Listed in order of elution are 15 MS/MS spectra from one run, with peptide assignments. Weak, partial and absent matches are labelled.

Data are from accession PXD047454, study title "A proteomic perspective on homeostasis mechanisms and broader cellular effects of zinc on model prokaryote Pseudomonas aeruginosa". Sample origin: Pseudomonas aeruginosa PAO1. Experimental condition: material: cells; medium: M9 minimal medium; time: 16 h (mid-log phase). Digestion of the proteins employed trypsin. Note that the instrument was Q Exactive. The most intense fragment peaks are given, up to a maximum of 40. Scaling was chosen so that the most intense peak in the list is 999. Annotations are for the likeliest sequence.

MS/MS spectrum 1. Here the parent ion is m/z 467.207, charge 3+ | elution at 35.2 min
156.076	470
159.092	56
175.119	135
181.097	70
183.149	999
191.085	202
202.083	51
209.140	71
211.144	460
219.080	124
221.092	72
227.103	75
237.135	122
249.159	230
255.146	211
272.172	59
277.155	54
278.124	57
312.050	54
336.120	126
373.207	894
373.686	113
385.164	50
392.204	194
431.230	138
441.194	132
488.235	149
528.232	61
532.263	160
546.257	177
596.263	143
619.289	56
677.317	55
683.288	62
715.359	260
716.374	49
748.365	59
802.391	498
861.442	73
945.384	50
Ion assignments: none
Proposed peptides: no peptide assigned
Observed mass: 1398.599 Da

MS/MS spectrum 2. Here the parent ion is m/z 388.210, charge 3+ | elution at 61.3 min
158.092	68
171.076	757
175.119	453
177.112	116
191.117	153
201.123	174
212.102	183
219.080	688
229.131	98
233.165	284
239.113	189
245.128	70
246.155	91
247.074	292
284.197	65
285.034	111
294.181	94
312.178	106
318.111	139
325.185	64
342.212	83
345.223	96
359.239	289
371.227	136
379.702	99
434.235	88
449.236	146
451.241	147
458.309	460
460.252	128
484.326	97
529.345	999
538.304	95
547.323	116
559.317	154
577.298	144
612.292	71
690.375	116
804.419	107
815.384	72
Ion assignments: none
Proposed peptides: no peptide assigned
Observed mass: 1161.608 Da

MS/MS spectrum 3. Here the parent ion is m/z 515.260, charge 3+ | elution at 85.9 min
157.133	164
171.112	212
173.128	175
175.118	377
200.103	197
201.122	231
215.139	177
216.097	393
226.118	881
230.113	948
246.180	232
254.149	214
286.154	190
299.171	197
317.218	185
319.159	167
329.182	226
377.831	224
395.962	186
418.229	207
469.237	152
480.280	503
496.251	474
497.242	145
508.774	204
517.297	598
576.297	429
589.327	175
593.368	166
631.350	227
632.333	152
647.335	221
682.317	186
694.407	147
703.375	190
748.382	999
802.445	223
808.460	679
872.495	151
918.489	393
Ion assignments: none
Proposed peptides: not identified
Observed mass: 1542.758 Da

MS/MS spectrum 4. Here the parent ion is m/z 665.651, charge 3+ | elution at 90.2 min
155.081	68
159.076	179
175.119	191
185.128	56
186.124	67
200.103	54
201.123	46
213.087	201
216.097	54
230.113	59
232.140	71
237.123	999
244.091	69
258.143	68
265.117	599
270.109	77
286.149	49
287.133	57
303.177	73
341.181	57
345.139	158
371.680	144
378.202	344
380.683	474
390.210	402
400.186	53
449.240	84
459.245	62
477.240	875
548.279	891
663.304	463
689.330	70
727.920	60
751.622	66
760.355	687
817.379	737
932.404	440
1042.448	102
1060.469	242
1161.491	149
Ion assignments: none
Proposed peptides: none found
Observed mass: 1993.931 Da

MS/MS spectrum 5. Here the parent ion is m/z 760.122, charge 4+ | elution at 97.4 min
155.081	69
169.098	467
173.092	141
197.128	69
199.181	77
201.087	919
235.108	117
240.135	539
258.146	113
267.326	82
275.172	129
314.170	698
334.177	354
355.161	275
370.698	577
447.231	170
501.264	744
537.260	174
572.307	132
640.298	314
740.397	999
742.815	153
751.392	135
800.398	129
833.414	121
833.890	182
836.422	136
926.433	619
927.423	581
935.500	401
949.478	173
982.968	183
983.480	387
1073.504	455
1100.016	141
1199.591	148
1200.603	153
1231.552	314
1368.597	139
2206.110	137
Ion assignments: none
Proposed peptides: unidentified
Observed mass: 3036.459 Da

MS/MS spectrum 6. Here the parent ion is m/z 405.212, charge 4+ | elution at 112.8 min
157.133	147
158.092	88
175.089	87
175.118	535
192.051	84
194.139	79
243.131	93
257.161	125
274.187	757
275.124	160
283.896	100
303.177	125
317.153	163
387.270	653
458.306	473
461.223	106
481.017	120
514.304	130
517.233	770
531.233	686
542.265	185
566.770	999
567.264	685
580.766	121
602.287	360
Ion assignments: y1 175.118 | y2 274.187 | y3 387.270 | y3++ 194.139 | y5++ 303.177 | b5 542.265 | y1-NH3 158.092 | y2-NH3 257.161
Proposed peptides:
* AEGQRTQELAM(+15.99)LVR, low
Observed mass: 1616.819 Da

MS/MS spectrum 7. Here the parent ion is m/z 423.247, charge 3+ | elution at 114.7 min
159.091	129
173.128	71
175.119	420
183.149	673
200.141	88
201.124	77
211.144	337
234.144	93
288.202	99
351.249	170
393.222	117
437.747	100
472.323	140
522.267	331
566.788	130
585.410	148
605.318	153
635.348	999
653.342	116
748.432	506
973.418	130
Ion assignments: none
Proposed peptides: unidentified
Observed mass: 1266.719 Da

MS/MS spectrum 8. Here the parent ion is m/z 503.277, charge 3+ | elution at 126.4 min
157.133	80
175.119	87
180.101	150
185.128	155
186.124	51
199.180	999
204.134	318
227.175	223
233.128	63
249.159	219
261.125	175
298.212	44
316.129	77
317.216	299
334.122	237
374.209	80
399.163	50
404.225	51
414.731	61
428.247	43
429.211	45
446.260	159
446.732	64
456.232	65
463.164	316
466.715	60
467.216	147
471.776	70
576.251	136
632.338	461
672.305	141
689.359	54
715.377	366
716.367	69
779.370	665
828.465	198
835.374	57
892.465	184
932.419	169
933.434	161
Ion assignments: none
Proposed peptides: unknown
Observed mass: 1506.809 Da

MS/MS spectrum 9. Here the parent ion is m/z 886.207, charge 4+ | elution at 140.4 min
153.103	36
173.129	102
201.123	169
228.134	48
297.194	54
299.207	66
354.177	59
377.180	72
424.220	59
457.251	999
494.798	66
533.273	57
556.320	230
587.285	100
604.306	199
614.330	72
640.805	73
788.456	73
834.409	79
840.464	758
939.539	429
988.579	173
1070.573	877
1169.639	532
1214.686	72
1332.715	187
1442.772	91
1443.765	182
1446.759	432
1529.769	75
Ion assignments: none
Proposed peptides: none found
Observed mass: 3540.799 Da

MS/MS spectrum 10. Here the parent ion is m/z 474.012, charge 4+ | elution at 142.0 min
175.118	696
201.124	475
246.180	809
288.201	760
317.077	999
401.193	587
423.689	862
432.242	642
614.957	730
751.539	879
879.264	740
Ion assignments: y1 175.118 | y2 288.201 | y7++ 432.242 | b2 201.124
Proposed peptides:
* LSSGVSGKTVNNQLGYLR, low
Observed mass: 1892.019 Da

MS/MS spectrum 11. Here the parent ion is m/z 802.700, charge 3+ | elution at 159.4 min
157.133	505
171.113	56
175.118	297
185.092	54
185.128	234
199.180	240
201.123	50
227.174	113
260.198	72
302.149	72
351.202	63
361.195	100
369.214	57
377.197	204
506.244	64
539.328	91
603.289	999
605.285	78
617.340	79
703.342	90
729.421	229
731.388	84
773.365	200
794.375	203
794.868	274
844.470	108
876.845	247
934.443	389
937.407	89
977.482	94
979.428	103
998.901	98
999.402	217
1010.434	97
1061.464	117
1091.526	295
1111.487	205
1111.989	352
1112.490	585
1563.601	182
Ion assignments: none
Proposed peptides: no peptide assigned
Observed mass: 2405.078 Da

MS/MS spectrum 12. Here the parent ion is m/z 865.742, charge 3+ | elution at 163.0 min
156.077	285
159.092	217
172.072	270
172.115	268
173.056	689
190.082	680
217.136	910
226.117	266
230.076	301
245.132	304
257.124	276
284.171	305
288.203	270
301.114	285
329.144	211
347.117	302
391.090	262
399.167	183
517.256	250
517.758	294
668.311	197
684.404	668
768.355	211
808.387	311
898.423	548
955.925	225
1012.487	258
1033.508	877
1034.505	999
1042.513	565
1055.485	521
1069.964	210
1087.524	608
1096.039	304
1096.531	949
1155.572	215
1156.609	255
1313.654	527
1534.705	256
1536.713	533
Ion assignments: none
Proposed peptides: unidentified
Observed mass: 2594.204 Da

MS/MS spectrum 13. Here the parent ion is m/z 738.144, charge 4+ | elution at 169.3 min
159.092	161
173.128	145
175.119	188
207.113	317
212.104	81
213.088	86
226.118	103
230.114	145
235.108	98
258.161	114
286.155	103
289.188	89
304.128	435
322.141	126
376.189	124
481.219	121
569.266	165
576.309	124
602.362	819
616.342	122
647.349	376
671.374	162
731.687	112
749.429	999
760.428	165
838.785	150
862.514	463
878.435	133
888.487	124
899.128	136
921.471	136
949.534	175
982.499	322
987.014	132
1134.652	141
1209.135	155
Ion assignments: none
Proposed peptides: none found
Observed mass: 2948.547 Da

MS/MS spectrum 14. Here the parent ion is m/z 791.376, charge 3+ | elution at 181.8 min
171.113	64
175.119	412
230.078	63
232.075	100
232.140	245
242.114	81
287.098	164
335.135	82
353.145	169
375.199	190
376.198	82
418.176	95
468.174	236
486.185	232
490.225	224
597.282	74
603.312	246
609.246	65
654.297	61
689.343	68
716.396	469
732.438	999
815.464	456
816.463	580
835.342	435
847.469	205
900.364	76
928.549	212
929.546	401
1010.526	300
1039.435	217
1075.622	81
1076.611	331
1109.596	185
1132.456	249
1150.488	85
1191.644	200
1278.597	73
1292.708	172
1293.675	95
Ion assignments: none
Proposed peptides: unassigned
Observed mass: 2371.106 Da
Seems to contain ions of: EGTTDFLVLLDAER [z=2] - y1 175.119 | y3 375.199 | y4 490.225 | y5 603.312 | y6 716.396 | y7 815.464 | y8 928.549 | y9 1075.622

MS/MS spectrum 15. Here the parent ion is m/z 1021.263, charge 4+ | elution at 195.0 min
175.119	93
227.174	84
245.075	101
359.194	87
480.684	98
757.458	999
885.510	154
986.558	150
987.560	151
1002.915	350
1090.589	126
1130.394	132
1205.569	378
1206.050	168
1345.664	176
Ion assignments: none
Proposed peptides: not identified
Observed mass: 4081.023 Da